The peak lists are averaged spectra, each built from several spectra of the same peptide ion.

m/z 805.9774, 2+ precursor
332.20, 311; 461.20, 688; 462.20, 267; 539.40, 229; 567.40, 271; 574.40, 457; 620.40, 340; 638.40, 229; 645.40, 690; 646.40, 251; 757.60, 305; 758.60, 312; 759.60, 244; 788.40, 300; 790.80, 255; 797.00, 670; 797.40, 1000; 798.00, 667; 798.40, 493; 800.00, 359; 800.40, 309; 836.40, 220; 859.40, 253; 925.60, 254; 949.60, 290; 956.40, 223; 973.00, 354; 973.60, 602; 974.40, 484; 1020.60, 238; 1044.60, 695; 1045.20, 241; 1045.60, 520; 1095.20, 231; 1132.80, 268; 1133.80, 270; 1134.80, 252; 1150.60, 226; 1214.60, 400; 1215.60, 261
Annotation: 332.20 is y3 +GQK, 461.20 is y4 +E, 574.40 is y5 +I, 645.40 is y6 +A, 758.60 is y7 +L, 859.40 is y8 +T, 973.60 is y9 +N, 1044.60 is y10 +A, 1214.60 is y12 +GL, 567.40 is b6, 638.40 is b7 +A, 1150.60 is b12, 620.40 is b7-H2O, 949.60 is b10-NH3, 1020.60 is b11-NH3, 1132.80 is b12-H2O, 1133.80 is b12-NH3, 539.40 is a6, 797.00 is precursor-H2O²⁺, 462.20 is y4 isotope, 646.40 is y6 isotope, 1215.60 is y12 isotope
Plausible peptides:
1) LGLLGLANTLAIEGQK 99%
Formula: C72H127N19O22 | Theoretical neutral mass: 1609.9403 Da | Explained intensity: 55% | Cleavages seen: 9 of 15 | Order not fixed by the main ion series: L1-L4, G5-L6, G14-K16

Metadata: Sample origin: Danio rerio. Fragmented using CID. Low-resolution MS/MS; allow 0.5 m/z on fragment masses.